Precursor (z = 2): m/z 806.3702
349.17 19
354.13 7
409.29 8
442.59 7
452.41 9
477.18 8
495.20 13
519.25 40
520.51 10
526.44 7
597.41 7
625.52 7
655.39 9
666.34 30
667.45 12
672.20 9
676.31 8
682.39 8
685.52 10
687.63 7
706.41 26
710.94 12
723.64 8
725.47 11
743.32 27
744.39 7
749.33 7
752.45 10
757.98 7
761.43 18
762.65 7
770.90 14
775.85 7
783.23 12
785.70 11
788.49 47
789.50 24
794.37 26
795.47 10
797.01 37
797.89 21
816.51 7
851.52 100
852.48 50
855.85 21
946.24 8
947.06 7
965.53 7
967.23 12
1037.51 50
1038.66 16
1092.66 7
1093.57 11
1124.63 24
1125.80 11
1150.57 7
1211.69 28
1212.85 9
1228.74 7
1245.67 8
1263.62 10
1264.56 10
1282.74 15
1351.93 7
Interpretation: AEEASSWGQFGLSSR
Reliability: almost certain, 99%
Could also be: n/a
Chemical formula: C69H102N20O25
Mass error: -4.1 ppm
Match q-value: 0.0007
Protein's organism: Homo sapiens
Residues whose order the peaks leave open: S13-R15
Identified fragments:
- 851.52: y8
- 852.48: y8 M+1
- 1037.51: y9
- 519.25: y5
- 797.01: p-H2O++
- 666.34: y6
- 1211.69: y11
- 743.32: b7-H2O
- 706.41: y13++
- 794.37: y7
- 1124.63: y10
- 349.17: y3
- 761.43: b7
- 1038.66: y9 M+1
- 1282.74: y12
- 770.90: y14++
- 667.45: y6 M+1
- 1093.57: b10
- 1125.80: y10 M+1
- 1263.62: b12
- 1264.56: b12 M+1
- 795.47: y7 M+1
- 1212.85: y11 M+1
- 1245.67: b12-H2O
- 946.24: b9
- 744.39: b7-H2O M+1
- 597.41: y11-H2O++
- 1150.57: b11

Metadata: Organism of origin: Homo sapiens. Protein digestion was performed with trypsin. Mass spectrometer LTQ Orbitrap Velos, fragmentation CID. Low-resolution MS/MS; allow 0.5 m/z on fragment masses.